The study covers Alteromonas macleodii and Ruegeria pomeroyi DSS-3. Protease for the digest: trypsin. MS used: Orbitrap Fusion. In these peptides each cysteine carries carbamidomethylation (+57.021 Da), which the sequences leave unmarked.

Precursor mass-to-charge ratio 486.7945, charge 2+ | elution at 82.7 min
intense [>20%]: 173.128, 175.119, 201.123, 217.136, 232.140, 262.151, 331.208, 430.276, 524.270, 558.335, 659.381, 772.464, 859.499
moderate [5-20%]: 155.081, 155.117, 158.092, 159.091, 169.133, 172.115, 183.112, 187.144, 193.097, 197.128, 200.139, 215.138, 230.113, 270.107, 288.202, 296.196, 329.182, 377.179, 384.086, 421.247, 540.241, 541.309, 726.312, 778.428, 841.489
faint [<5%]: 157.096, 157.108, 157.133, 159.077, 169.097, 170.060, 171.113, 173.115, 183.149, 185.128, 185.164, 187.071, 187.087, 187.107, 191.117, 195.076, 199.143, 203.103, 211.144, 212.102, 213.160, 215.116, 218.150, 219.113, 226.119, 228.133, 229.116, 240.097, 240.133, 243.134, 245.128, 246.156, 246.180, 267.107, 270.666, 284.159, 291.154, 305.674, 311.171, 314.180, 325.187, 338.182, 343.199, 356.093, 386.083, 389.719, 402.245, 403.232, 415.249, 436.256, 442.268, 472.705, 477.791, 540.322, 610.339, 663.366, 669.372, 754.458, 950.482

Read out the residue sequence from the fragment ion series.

Since the precursor at m/z 486.7945 has charge 2+, its neutral mass is 971.574 Da.

y ladder, starting at 19.018 for water plus a proton, read from the C-terminus:
y1 175.119: +156.101 = R
y2 232.140: +57.021 = G
y3 331.208: +99.068 = V
y4 430.276: +99.068 = V
y5 558.335: +128.059 = Q
y6 659.381: +101.046 = T
y7 772.464: +113.083 = L/I
y8 859.499: +87.035 = S
From the last y ion to the whole peptide (MH+): 113.08 = L/I

The b-ion series, read from the N-terminus, with a start of 1.007 (one proton):
b2 201.123: +200.116 = a gap that could be L/I + S, or T + V
b4 415.249: +214.126 = a gap that could be L/I + T

Spectrum assigned to LSLTQVVGR (calc. 971.576 Da). Telling L from I takes more than these masses.

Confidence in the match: confident
Explained peaks: 157.096: VG internal; 157.108: y1-H2O; 158.092: y1-NH3; 173.128: a2; 175.119: y1; 183.112: b2-H2O; 187.144: LT-CO internal; 197.128: LT-H2O internal; 199.143: VV internal; 200.139: QV-CO internal; 201.123: b2; 212.102: TQ-H2O internal; 215.116: y2-NH3; 215.138: LT internal; 228.133: QV internal; 230.113: TQ internal; 232.140: y2; 296.196: b3-H2O; 311.171: TQV-H2O internal; 314.180: y3-NH3; 325.187: LTQ-H2O internal; 329.182: TQV internal; 331.208: y3; 343.199: LTQ internal; 415.249: b4; 421.247: y8-H2O++; 430.276: y4; 442.268: LTQV internal; 477.791: precursor-H2O++; 541.309: y5-NH3; 558.335: y5; 659.381: y6; 754.458: y7-H2O; 772.464: y7; 841.489: y8-H2O; 859.499: y8